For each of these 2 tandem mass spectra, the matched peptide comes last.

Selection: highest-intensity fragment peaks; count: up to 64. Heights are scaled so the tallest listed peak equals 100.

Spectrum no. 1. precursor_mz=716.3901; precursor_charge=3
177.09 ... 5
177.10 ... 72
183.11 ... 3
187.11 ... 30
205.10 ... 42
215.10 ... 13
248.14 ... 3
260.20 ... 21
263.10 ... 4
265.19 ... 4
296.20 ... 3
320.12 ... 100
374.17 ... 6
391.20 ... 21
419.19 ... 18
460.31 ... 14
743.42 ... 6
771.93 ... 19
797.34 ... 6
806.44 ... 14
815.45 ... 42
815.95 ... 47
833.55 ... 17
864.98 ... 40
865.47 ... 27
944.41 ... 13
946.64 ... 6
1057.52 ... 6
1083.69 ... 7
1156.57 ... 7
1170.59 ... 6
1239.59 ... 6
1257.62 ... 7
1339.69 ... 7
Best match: GFDVVSGGTEN(+0.98)HLFLLSLIK, strong, 90%
Annotated peaks: a2 at 177.10, int VS at 187.11, b2 at 205.10, int DV at 215.10, y2 at 260.20, int FD at 263.10, b3 at 320.12, a4 at 391.20, b4 at 419.19, y4 at 460.31, y13++ at 743.42, y14++ at 771.93, y15-H2O++ at 806.44, y15++ at 815.45, y15++ M+1 at 815.95, y7 at 833.55, y16++ at 864.98, y8 at 946.64, y9 at 1083.69

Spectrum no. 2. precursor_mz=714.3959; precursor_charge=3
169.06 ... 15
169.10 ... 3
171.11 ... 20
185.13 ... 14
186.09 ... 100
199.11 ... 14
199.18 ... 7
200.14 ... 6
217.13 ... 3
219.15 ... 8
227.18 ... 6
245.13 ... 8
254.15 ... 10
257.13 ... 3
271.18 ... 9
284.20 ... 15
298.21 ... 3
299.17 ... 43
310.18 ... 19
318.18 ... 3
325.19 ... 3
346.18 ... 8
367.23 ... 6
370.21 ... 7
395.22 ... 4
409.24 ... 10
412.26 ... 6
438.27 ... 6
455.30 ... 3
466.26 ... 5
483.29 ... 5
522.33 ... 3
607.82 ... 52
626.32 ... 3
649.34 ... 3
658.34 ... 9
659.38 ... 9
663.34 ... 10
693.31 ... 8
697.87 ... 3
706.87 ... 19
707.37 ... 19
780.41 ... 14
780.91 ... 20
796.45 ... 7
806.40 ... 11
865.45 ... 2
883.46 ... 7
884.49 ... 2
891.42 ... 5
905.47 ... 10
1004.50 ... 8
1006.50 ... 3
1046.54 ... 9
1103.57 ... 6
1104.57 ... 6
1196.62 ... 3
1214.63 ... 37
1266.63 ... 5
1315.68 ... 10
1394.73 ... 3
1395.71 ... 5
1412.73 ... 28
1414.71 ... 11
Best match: ANILAVFPTPAYSHHIVYK, very strong, 99%
Annotated peaks: b2-NH3 at 169.06, int PA at 169.10, int AV at 171.11, int LA at 185.13, b2 at 186.09, int PT at 199.11, int IL-CO at 199.18, int FP-CO at 217.13, int IL at 227.18, int FP at 245.13, a3 at 271.18, int LAV at 284.20, int ILA at 298.21, b3 at 299.17, y2 at 310.18, int AVF at 318.18, int FPT at 346.18, b4-NH3 at 395.22, y3 at 409.24, b4 at 412.26, a5 at 455.30, b5-NH3 at 466.26, b5 at 483.29, y4 at 522.33, y10++ at 607.82, y11-H2O++ at 649.34, y11++ at 658.34, y5 at 659.38, int PAYSHH at 693.31, y12-H2O++ at 697.87, y12++ at 706.87, y12++ M+1 at 707.37, y13++ at 780.41, y13++ M+1 at 780.91, y6 at 796.45, y15++ at 865.45, y8 at 1046.54, y10-H2O at 1196.62, y10 at 1214.63, y11 at 1315.68, y12-H2O at 1394.73, y12-NH3 at 1395.71, y12 at 1412.73

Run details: The peptides result from digestion with trypsin. Note that the instrument was Q Exactive.